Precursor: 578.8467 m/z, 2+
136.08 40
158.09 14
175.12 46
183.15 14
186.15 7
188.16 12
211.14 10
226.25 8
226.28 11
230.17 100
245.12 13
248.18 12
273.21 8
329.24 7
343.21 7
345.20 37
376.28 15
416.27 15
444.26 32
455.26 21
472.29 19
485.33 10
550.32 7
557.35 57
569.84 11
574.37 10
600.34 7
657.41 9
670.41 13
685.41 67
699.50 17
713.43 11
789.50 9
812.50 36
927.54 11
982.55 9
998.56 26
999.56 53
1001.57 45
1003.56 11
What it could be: {"(tmt)-DVLQPLSR": 0.99}
Theoretical neutral mass: 1155.6815 Da
Precursor error: -2.3 ppm
Explained intensity: 60%
Backbone bonds with an ion: 5 of 7
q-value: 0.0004
Order taken from the database: P5-S7
Interpreted peaks: 158.09 [y(1)-NH3], 175.12 [y(1)], 183.15 [int PL-CO], 211.14 [int PL], 230.17 [intact tag], 245.12 [y(2)-NH3], 345.20 [b(1)], 416.27 [a(2)], 444.26 [b(2)], 455.26 [y(4)-NH3], 472.29 [y(4)], 557.35 [b(3)], 569.84 [p-H2O²⁺], 600.34 [y(5)], 657.41 [a(4)], 685.41 [b(4)], 713.43 [y(6)], 812.50 [y(7)]

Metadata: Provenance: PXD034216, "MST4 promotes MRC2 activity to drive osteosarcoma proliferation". Sample from Homo sapiens. Experimental condition: strain: SaOS-2; material: osteosarcoma cells; tmt mix: MST4 overexpression and empty vector control, three replicates each. Proteins were digested with trypsin. Instrument: Orbitrap Fusion; fragmentation: HCD.